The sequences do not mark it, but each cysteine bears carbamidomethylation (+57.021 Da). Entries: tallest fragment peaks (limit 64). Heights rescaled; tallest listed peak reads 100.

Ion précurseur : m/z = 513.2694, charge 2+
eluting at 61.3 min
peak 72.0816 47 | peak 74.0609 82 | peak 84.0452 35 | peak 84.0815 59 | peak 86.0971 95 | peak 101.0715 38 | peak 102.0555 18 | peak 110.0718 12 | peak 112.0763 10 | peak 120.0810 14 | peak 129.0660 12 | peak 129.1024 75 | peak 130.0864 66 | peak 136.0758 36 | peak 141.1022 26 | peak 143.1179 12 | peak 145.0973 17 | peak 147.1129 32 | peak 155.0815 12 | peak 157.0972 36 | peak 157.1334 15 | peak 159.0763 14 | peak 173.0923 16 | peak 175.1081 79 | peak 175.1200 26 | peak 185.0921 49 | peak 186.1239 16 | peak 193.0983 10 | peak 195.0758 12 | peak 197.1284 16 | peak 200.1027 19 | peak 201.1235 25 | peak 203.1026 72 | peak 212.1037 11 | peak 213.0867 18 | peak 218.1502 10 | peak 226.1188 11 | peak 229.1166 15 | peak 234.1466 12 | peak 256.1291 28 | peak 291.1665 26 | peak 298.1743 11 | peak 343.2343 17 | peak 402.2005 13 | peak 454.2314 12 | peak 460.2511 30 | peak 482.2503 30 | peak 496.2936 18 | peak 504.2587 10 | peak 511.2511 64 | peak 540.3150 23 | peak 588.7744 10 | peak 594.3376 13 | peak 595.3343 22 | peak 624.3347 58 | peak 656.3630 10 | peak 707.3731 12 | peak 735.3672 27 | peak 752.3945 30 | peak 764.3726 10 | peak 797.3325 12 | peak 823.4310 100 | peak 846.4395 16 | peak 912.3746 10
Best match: TTAQIGYGSK
Confidence: 0.99
Runners-up: -
Modifications: none
Elemental formula: C44H72N12O16
Precursor error: +5.2 ppm
Precursor neutral mass: 1024.524 Da
Specificity: one end was not made by the enzyme
Order not shown by the fragments: none
Peak identities: 74.0609 = a1, 84.0452 = Q-NH3 immonium, 84.0815 = K-NH3 immonium, 86.0971 = L/I immonium, 101.0715 = Q immonium, 129.1024 = y1-H2O, 130.0864 = y1-NH3, 136.0758 = Y immonium, 145.0973 = internal TA-CO, 147.1129 = y1, 155.0815 = internal TA-H2O, 173.0923 = internal TA, 175.1081 = a2, 185.0921 = b2-H2O, 200.1027 = internal AQ, 203.1026 = b2, 234.1466 = y2, 256.1291 = y5++, 291.1665 = y3, 402.2005 = b4, 454.2314 = y4, 504.2587 = precursor-H2O++, 511.2511 = y5, 624.3347 = y6, 707.3731 = a7, 735.3672 = b7, 752.3945 = y7, 823.4310 = y8

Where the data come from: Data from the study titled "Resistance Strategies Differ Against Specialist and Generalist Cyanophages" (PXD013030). Conditions of this sample: organism: Synechococcus; treatment: cyanophage infection. Digest: trypsin. Fragmentation was carried out by HCD, with Q Exactive as the instrument.